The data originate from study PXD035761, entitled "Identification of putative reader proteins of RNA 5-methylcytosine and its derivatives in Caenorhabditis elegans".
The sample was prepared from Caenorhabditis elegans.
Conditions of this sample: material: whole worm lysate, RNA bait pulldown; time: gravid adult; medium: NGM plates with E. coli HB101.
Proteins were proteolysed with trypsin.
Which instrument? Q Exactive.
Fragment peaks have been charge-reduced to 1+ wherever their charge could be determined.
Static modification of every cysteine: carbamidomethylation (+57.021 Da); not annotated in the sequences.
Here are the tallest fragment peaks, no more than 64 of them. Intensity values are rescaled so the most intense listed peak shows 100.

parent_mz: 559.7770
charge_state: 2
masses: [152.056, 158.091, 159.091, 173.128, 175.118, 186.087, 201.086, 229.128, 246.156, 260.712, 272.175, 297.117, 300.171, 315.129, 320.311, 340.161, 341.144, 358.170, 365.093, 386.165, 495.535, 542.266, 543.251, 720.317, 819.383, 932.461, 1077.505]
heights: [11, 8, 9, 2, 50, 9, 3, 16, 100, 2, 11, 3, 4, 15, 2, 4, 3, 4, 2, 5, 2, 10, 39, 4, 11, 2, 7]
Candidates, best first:
1. WLVVDESDR: confident
Mods: none
Formula: C49H75N13O17
Monoisotopic mass: 1117.5404 Da
Precursor mass error: -0.8 ppm
Intensity explained: 30%
Bonds covered: 4 of 8
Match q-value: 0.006
Protein match: Probable ATP-dependent RNA helicase DDX52 (ddx-52, Q21736)
Protein's organism: Caenorhabditis elegans
Measured neutral mass: 1117.539 Da
Peak assignments:
y1-NH3	158.091
imm(W)	159.091
y1	175.118
a2	272.175
b2	300.171
y6	720.317
y7	819.383
y8	932.461